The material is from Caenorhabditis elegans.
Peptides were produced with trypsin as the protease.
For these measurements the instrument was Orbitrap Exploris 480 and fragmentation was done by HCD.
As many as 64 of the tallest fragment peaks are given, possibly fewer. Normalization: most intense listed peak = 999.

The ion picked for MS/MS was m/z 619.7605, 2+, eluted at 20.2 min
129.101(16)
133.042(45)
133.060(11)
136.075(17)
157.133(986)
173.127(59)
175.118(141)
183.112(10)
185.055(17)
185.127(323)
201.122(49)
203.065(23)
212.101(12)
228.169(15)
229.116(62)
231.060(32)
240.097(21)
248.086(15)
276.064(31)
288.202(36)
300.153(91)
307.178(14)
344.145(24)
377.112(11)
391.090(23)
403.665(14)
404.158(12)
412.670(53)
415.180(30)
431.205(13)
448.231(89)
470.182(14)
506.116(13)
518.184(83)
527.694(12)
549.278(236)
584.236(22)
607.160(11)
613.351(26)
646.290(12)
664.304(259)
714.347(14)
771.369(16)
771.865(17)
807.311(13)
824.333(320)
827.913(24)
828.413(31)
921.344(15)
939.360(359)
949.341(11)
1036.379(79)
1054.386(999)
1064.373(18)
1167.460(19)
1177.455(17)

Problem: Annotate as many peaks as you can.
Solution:
| m/z | ion |
|---|---|
| 133.042 | imm(C(cam)) |
| 157.133 | a2 |
| 175.118 | y1 |
| 185.127 | b2 |
| 201.122 | int(LD-CO) |
| 203.065 | int(DD-CO) |
| 229.116 | int(LD) |
| 231.060 | int(DD) |
| 276.064 | int(DC[+57.0215]) |
| 288.202 | y2 |
| 300.153 | b3 |
| 344.145 | int(LDD) |
| 377.112 | int(C[+57.0215]DT) |
| 391.090 | int(DDC[+57.0215]) |
| 403.665 | y6-H2O^2 |
| 404.158 | y6-NH3^2 |
| 412.670 | y6^2 |
| 415.180 | b4 |
| 431.205 | y3-NH3 |
| 448.231 | y3 |
| 470.182 | y7^2 |
| 506.116 | int(DDC[+57.0215]D) |
| 527.694 | y8^2 |
| 549.278 | y4 |
| 584.236 | y9^2 |
| 646.290 | y5-H2O |
| 664.304 | y5 |
| 807.311 | y6-NH3 |
| 824.333 | y6 |
| 921.344 | y7-H2O |
| 939.360 | y7 |
| 1036.379 | y8-H2O |
| 1054.386 | y8 |
| 1167.460 | y9 |

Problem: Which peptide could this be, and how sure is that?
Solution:
* ALDDC[+57.0215]DTC[+57.0215]IR - 0.99

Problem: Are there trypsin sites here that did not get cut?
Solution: It has none.

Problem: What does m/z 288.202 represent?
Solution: That peak, m/z 288.202, is y2: the last 2 residues (IR), charge 1+.

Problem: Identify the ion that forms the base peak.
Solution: What appears at m/z 1054.386 is y8, namely the last 8 residues (DDCDTCIR), charge 1+.

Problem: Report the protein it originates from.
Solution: Stress-induced-phosphoprotein 1 (sti-1, O16259), residues 193 to 202.